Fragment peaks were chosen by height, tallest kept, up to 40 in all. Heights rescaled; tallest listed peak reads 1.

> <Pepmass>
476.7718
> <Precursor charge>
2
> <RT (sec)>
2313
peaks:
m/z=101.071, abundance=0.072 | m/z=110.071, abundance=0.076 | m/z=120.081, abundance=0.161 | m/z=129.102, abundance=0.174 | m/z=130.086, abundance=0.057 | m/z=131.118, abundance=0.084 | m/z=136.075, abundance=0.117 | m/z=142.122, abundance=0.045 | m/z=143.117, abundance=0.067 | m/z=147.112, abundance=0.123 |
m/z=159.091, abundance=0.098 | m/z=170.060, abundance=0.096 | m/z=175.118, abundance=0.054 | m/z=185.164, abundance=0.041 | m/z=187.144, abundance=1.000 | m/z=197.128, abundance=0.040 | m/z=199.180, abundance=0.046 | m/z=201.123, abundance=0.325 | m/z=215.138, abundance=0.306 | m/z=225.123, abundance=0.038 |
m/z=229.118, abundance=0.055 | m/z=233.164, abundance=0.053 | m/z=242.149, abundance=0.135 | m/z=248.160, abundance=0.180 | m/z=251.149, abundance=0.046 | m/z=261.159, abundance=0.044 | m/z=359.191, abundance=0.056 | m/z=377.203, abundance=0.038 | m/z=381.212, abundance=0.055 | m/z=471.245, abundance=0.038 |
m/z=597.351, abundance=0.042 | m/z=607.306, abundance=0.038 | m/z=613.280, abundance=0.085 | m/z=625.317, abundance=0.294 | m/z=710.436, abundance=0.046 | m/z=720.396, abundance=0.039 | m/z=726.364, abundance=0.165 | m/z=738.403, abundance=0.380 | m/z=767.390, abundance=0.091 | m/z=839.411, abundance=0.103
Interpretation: TLIFTETK
Confidence: 99%
PTMs: none; Elemental formula: C44H73N9O14; Calculated monoisotopic mass: 951.5277 Da; Share of listed intensity explained: 60%; Cleavages seen: 5 of 7; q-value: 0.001; Protein: RNA helicase (LOC116288721, A0A6P8H4Y0); Position in protein: 392-399; Precursor neutral mass: 951.529 Da; Order not shown by the fragments: T1-L2, F4-T5
Peak labels:
187.14 → a(2)
738.40 → y(6)
215.14 → b(2)
625.32 → y(5)
248.16 → y(2)
129.10 → y(1)-H2O
120.08 → immonium F
147.11 → y(1)
130.09 → y(1)-NH3
359.19 → y(3)-H2O
233.16 → int(IF-CO)
261.16 → int(IF)
197.13 → b(2)-H2O
720.40 → y(6)-H2O
377.20 → y(3)
607.31 → y(5)-H2O

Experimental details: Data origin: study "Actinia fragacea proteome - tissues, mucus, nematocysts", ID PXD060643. The sample derives from Actinia fragacea. Recorded for this sample: material: nematocysts; extract: SDT buffer protein extract, trypsin digest. Protease used: trypsin. The mass spectrometer used for acquisition was Q Exactive HF.